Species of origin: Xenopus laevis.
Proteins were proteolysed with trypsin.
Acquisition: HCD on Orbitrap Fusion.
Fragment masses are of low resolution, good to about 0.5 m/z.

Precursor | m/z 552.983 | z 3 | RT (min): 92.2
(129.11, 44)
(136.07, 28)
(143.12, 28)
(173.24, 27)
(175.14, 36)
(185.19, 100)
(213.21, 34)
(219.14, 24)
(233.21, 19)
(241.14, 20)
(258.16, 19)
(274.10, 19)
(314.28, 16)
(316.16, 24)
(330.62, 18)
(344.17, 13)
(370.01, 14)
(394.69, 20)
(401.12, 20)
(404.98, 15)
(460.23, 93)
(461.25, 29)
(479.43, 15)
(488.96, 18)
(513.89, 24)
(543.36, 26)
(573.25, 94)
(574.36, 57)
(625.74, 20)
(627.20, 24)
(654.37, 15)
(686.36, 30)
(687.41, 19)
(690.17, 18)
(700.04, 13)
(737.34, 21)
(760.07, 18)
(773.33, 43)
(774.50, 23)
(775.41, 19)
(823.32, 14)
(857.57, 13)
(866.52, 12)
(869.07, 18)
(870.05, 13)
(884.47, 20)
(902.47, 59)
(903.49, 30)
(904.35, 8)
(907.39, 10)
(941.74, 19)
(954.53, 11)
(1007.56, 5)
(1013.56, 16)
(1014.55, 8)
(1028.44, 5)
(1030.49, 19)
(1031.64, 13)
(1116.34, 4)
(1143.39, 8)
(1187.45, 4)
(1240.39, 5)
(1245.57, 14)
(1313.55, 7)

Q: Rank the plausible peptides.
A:
1. VILSDVQESLIWVR, probability 99%

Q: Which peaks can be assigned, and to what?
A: 175.14 (y1 +R), 274.10 (y2 +V), 460.23 (y3 +W), 573.25 (y4 +I), 686.36 (y5 +L), 773.33 (y6 +S), 902.47 (y7 +E), 1030.49 (y8 +Q), 213.21 (b2 +VI), 627.20 (b6), 884.47 (b8 +QE), 1313.55 (y11-H2O), 737.34 (b7-H2O), 185.19 (a2), 461.25 (y3 isotope), 774.50 (y6 isotope), 903.49 (y7 isotope), 1031.64 (y8 isotope)